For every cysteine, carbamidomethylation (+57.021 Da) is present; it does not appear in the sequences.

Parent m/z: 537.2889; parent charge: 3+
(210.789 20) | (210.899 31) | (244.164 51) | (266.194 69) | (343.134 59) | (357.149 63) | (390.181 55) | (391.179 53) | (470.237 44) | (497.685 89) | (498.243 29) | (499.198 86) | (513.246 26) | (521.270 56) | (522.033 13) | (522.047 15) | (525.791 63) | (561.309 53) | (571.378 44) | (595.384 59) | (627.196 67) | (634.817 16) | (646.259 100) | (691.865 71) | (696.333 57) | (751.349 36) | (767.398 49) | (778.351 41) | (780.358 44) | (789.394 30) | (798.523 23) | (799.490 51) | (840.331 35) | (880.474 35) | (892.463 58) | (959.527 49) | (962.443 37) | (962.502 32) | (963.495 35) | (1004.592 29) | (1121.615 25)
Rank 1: NLNFAGIINNVQHR
How sure: high
Mods: none | Chemical formula: C70H112N24O20 | Error: -2.2 ppm | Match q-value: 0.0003 | Protein: DNA polymerase III subunit alpha (BKM63_07510, A0A1J7CME5) | Observed mass: 1608.845 Da
Identified fragments: 767.398 (y6); 880.474 (y7); 525.791 (y9++); 1121.615 (y10); 561.309 (y10++); 691.865 (y12++)

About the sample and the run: Biological source: Flavobacterium johnsoniae. Sample details: medium: CYE medium. Protease used: trypsin. Mass spectrometer used: timsTOF Pro.